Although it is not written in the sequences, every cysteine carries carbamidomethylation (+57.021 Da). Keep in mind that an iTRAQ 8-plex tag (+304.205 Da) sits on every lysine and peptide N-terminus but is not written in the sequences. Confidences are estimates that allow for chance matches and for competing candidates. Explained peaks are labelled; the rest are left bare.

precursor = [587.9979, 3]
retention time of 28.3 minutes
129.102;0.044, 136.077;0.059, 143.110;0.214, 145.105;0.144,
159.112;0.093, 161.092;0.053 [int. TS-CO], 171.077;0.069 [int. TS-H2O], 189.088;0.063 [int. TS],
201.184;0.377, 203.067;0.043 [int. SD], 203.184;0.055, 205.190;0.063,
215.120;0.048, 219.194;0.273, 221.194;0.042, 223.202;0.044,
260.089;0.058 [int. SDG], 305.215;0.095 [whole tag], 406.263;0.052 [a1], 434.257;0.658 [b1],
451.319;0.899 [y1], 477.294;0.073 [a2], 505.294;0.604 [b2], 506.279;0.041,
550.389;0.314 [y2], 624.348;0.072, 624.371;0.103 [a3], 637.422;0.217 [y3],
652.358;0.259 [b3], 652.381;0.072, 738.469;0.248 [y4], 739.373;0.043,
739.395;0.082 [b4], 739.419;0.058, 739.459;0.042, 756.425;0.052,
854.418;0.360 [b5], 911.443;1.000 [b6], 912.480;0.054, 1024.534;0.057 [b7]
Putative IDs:
1. EAFSDGITSVK (prob. 99%)
Precursor error: -2.9 ppm; Share of listed intensity explained: 74%; Measured neutral mass: 1760.972 Da

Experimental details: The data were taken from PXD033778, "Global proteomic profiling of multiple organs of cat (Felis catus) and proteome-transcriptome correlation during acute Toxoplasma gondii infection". Taxonomy: Felis catus. Experimental condition: time: 7 days post-infection. The enzyme used for digestion was trypsin. Recorded on TripleTOF 5600.